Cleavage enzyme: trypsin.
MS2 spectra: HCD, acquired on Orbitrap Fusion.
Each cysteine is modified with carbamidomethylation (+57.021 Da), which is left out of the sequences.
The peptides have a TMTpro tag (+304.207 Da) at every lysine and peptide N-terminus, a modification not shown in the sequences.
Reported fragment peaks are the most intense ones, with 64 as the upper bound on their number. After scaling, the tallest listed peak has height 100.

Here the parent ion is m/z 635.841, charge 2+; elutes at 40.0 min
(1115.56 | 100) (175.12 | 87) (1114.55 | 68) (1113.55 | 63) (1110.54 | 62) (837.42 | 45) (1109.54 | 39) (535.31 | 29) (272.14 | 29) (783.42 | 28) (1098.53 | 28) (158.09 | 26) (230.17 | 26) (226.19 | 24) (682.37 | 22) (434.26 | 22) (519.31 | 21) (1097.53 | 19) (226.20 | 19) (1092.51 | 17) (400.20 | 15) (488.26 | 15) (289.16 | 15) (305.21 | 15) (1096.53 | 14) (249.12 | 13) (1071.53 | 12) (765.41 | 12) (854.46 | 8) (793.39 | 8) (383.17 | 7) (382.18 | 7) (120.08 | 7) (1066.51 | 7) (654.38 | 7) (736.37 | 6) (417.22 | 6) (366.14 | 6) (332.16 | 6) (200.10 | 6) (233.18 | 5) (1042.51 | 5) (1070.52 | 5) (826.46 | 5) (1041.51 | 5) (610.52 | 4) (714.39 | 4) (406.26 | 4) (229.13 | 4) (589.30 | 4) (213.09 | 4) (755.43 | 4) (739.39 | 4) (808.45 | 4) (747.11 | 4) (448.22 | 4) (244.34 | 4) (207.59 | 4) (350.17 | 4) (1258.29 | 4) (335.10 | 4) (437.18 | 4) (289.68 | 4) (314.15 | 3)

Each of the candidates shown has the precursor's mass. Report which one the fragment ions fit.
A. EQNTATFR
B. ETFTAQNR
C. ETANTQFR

B, ETFTAQNR.

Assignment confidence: 99%
Peak labels:
175.12  y1
837.42  y7
535.31  b2
272.14  y2-17
783.42  b4
158.09  y1-17
682.37  b3
434.26  b1
400.20  y3-17
488.26  y4
289.16  y2
305.21  cleaved tag
765.41  b4-18
854.46  b5
120.08  imm(F)
654.38  a3
736.37  y6
417.22  y3
332.16  internal TFT-18
826.46  a5
406.26  a1
589.30  y5
755.43  a4
448.22  internal FTAQ
350.17  internal TFT
314.15  internal AQN